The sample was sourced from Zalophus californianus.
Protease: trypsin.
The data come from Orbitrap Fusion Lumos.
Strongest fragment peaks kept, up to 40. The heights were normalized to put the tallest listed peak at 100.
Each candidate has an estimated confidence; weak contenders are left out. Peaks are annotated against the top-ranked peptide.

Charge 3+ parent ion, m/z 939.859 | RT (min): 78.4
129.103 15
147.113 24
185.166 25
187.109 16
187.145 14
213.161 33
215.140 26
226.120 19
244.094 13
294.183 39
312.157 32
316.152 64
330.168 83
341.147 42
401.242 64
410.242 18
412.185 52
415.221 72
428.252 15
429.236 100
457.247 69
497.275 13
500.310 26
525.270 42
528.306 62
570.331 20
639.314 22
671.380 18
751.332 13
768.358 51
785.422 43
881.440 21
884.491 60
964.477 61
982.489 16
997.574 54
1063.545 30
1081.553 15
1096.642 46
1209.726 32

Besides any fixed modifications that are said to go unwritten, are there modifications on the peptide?
No, none to report.

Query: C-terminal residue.
Lysine, written K.

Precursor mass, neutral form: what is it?
It is 2816.555 Da, since (m/z − 1.00728) × 3 gives that value.

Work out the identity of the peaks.
429.24 b4, 330.17 b3, 415.22 TDVV internal, 457.25 y3, 316.15 TDV internal, 401.24 a4, 528.31 b5, 884.49 y7, 997.57 y8, 412.19 PQDA internal, 1096.64 y9, 785.42 y6, 525.27 TIYF internal, 341.15 PQD internal, 294.18 y2, 213.16 VL internal, 312.16 b3-H2O, 1209.73 y10, 215.14 b2, 500.31 a5, 185.17 VL-CO internal, 147.11 y1, 639.31 PQDAIN internal, 570.33 y4, 226.12 PQ internal, 671.38 y5, 129.10 y1-H2O, 428.25 LVNT internal, 187.15 a2, 244.09 QD internal

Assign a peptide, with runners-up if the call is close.
ITDVVPQDAINELTVLVLVNTIYFK
Assignment confidence: firm, 99%
Also possible: none close

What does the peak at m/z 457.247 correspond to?
The m/z 457.247 peak is y3, meaning the last 3 residues (YFK), charge 1+.